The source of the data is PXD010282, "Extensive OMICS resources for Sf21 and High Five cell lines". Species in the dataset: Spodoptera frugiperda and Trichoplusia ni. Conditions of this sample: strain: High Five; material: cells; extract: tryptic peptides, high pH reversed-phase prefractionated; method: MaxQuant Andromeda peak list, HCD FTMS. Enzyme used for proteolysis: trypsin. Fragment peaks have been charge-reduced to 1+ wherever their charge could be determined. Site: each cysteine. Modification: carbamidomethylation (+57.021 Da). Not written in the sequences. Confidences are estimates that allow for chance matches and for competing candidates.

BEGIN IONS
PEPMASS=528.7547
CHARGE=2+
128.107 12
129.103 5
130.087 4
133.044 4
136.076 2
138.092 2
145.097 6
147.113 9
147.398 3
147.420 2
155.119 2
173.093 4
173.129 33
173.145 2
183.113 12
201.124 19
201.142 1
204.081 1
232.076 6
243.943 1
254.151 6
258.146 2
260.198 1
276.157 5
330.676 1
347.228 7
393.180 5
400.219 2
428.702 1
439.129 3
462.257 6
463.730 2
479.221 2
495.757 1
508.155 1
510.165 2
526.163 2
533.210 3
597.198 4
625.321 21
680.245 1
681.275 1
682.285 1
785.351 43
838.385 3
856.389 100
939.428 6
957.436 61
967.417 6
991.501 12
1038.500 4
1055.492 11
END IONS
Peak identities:
* 147.113 = y1 +K
* 260.198 = y2 +I
* 347.228 = y3 +S
* 462.257 = y4 +D
* 625.321 = y5 +Y
* 785.351 = y6 +C
* 393.180 = y6++
* 856.389 = y7 +A
* 428.702 = y7++
* 957.436 = y8 +T
* 479.221 = y8++
* 201.124 = b2 +VT
* 129.103 = y1-H2O
* 130.087 = y1-NH3
* 838.385 = y7-H2O
* 939.428 = y8-H2O
* 183.113 = b2-H2O
* 254.151 = b3-H2O
* 173.129 = a2
* 145.097 = int(TA-CO)
* 173.093 = int(TA)
* 204.081 = int(AC-CO)
* 232.076 = int(AC)
* 439.129 = int(CYD)
* 510.165 = int(ACYD)
* 526.163 = int(CYDS)
* 133.044 = C(cam) immonium
* 136.076 = Y immonium
ID: VTACYDSIK
Assignment confidence: 0.99
Other possibilities: none
PTMs: only the fixed ones; Molecular formula: C45H73N11O16S; Precursor error: -0.9 ppm; Bond coverage: 8 of 8; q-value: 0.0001; Residues whose order the peaks leave open: none